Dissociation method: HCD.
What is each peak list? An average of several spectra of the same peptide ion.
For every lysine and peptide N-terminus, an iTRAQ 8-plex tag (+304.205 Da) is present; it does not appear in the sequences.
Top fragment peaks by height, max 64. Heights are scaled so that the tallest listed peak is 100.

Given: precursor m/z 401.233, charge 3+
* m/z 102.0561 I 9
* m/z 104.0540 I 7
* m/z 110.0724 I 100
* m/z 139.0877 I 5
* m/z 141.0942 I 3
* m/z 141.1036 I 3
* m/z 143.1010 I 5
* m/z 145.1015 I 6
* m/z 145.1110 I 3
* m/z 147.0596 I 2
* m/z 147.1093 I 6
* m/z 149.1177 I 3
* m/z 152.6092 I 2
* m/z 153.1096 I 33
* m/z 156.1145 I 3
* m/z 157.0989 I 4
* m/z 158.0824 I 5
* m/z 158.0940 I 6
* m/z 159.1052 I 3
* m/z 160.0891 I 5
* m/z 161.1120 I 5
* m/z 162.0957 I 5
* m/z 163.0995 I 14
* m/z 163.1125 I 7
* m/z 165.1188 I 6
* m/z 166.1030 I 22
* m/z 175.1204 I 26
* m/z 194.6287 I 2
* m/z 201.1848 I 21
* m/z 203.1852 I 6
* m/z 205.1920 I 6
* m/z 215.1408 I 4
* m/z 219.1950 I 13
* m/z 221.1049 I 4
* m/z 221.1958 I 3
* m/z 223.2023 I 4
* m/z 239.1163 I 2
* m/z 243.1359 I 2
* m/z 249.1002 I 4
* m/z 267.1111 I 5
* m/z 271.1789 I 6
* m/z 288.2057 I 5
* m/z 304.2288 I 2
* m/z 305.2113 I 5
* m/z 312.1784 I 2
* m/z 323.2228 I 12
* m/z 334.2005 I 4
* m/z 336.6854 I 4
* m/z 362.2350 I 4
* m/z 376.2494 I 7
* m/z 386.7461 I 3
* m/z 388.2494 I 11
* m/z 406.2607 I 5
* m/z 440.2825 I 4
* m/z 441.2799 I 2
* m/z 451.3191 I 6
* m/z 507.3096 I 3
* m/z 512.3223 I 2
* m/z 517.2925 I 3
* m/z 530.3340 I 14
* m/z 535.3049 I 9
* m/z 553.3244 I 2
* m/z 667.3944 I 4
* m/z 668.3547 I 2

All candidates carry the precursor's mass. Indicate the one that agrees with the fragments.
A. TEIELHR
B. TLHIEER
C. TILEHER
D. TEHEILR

Answer: D

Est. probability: 0.99
Fragment annotation: {"E immonium": 102.0561, "H immonium": 110.0724, "y1-NH3": 158.0940, "y1": 175.1204, "y2-NH3": 271.1789, "y2": 288.2057, "intact tag": 305.2113, "y5++": 334.2005, "b3++": 336.6854, "b1": 406.2607, "a2": 507.3096, "y4-H2O": 512.3223, "b2-H2O": 517.2925, "y4": 530.3340, "b2": 535.3049, "y5": 667.3944}